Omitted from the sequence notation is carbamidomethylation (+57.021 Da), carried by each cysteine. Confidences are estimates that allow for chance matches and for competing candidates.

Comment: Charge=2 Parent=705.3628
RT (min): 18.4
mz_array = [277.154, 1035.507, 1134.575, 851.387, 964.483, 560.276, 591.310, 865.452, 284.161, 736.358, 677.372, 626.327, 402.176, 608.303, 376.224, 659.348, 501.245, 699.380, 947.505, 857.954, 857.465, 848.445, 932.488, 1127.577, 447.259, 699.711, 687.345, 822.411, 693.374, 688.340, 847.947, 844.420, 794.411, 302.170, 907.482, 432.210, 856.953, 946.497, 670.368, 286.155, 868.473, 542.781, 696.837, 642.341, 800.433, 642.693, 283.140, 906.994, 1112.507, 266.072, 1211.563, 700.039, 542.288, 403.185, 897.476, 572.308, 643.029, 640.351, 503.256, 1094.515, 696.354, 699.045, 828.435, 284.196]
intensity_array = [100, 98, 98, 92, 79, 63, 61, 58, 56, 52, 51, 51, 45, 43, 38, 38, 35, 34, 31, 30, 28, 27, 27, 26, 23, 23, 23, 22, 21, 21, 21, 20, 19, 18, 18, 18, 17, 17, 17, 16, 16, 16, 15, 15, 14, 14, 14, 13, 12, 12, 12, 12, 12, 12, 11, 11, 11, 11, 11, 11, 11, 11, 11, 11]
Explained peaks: 693.374 is y_6, 794.411 is y_7 +T, 865.452 is y_8 +A, 1127.577 is y_10 +YV, 283.140 is b_3 +GPQ, 946.497 is y_9-H2O, 947.505 is y_9-NH3, 696.354 is parent-H2O^2+, 696.837 is parent-NH3^2+
Likeliest peptide: GPQYVATAVQGYR, 0.90
Mods: none; Calculated monoisotopic mass: 1408.7099 Da; Error: +0.8 ppm; Observed mass: 1408.711 Da; Residues the ladder does not order: G1-Q3, Y4-V5, A8-R13

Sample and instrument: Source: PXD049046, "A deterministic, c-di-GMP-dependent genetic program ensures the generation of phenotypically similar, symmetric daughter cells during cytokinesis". The sample was obtained from Myxococcus xanthus. Experimental condition: material: cells; treatment: biotin 100 µM and cephalexin 35 µg/ml; time: 4 h; medium: 1% CTT liquid medium; extract: streptavidin enrichment of biotinylated proteins, on-bead tryptic digest. Peptides were produced with trypsin as the protease. Mass spectrometer: Orbitrap Exploris 480. Fragmentation method: HCD.